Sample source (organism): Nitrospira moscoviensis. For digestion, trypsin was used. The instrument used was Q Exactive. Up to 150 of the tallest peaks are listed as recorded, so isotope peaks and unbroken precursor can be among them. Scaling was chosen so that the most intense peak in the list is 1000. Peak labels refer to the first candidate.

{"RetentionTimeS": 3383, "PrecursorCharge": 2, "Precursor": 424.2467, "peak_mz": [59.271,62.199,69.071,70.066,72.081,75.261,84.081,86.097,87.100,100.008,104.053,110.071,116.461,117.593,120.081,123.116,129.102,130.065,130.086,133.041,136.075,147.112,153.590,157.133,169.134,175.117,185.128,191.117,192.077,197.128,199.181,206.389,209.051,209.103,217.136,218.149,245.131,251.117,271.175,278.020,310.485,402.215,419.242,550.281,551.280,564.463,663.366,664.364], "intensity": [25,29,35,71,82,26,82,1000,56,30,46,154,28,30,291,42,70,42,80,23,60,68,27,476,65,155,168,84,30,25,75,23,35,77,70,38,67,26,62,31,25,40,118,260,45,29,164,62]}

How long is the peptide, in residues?
Its length is 7 residues.

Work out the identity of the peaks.
175.117 -> y1, 419.242 -> y3, 550.281 -> y4, 663.366 -> y5, 185.128 -> b2, 271.175 -> y2-NH3, 402.215 -> y3-NH3, 157.133 -> a2, 217.136 -> internal IM-CO, 245.131 -> internal IM, 86.097 -> imm. L/I, 104.053 -> imm. M, 87.100 -> imm. L/I 13C, 551.280 -> y4 13C, 664.364 -> y5 13C

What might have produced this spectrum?
1) ALIMMLR	0.99

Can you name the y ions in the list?
y1, y3, y4 and y5.

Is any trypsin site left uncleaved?
Zero.

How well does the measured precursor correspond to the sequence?
With a calculated m/z of 424.2483, the error comes to -3.7 ppm.